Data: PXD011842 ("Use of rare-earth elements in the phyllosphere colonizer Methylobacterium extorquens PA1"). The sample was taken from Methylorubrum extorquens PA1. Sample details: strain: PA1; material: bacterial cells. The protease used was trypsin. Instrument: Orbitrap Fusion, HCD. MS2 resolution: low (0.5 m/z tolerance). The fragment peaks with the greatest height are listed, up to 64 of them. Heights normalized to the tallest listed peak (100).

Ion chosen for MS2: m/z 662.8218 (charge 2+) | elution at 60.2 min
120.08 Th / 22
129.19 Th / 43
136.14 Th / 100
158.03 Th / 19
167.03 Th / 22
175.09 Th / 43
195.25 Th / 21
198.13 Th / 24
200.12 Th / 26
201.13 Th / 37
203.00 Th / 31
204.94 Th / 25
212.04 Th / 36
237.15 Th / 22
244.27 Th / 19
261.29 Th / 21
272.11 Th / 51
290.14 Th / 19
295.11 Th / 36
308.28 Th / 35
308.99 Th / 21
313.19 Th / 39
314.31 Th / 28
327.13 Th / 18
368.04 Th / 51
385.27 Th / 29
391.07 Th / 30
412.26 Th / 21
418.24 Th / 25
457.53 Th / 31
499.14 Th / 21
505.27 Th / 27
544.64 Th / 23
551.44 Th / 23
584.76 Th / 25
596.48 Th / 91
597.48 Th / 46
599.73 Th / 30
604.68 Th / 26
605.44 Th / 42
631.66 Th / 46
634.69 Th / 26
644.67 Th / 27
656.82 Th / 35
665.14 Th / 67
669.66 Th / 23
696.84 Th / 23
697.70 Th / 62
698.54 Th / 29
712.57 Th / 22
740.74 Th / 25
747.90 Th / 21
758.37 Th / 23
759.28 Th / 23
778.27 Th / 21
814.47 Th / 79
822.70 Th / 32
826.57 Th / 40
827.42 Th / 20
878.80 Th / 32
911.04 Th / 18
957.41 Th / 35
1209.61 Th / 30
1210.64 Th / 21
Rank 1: FGYMETPNIPR (99%)
Theoretical neutral mass: 1323.6282 Da; Matched intensity: 31%; Bonds covered: 8 of 10; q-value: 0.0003; Residues whose order the peaks leave open: F1-G2, P7-N8
Matched peaks:
136.14  immonium Y
175.09  y1
204.94  b2
272.11  y2
368.04  b3
385.27  y3
499.14  b4 or y4
596.48  y5
597.48  y5 isotope
697.70  y6
698.54  y6 isotope
826.57  y7
827.42  y7 isotope
957.41  y8